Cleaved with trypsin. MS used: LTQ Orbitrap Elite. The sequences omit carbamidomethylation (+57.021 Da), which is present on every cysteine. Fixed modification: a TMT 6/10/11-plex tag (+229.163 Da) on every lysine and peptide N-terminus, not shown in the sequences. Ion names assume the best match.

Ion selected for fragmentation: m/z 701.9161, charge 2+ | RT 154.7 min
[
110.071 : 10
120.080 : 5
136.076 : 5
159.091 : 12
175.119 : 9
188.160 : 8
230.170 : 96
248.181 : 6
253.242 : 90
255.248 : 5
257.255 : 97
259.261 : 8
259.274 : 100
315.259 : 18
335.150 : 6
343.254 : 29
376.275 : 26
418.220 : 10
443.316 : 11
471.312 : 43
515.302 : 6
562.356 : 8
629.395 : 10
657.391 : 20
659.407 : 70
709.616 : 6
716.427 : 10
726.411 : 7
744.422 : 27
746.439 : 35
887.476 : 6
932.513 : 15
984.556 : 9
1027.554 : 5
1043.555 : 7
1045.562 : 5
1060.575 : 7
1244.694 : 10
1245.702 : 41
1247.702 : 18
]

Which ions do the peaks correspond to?
| m/z | ion |
|---|---|
| 376.275 | y1 +K |
| 562.356 | y2 +W |
| 659.407 | y3 +P |
| 746.439 | y4 +S |
| 932.513 | y5 +W |
| 1060.575 | y6 +Q |
| 343.254 | b1 +L |
| 471.312 | b2 +Q |
| 657.391 | b3 +W |
| 744.422 | b4 +S |
| 1027.554 | b6 +PW |
| 1043.555 | y6-NH3 |
| 726.411 | b4-H2O |
| 315.259 | a1 |
| 443.316 | a2 |
| 629.395 | a3 |
| 716.427 | a4 |
| 159.091 | immonium W |
| 230.170 | intact tag |

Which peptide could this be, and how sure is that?
LQWSPWK
Estimated confidence: 99%

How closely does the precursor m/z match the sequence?
The calculated value is m/z 701.9160, and the resulting error is +0.1 ppm.